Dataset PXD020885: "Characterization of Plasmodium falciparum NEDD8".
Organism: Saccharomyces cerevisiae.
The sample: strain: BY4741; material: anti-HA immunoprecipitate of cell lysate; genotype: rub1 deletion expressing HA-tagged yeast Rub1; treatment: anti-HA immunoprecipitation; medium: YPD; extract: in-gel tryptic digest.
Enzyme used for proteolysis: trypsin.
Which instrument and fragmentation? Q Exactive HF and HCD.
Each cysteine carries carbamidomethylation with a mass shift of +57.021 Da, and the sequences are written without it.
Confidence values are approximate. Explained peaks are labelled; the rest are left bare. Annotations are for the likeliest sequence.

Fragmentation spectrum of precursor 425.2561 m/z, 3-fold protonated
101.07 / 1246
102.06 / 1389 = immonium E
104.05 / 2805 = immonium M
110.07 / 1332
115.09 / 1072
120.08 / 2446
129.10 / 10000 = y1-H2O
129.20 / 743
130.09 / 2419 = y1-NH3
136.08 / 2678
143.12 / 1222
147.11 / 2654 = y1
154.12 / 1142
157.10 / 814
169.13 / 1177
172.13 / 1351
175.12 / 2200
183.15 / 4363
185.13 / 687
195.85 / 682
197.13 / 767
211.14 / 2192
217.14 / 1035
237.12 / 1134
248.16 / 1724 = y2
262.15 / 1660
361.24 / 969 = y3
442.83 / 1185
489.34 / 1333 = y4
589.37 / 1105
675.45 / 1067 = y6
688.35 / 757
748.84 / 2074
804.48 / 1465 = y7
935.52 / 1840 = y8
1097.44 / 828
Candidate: KPLMESVKLTK (prob. 99%)
Error: -0.8 ppm
Share of listed intensity explained: 44%
Backbone bonds with an ion: 7 of 10
Protein: ATP-dependent 6-phosphofructokinase subunit beta (PFK2, P16862)
Location: 529-539
Species: Saccharomyces cerevisiae
Residues the ladder does not order: K1-L3, S6-V7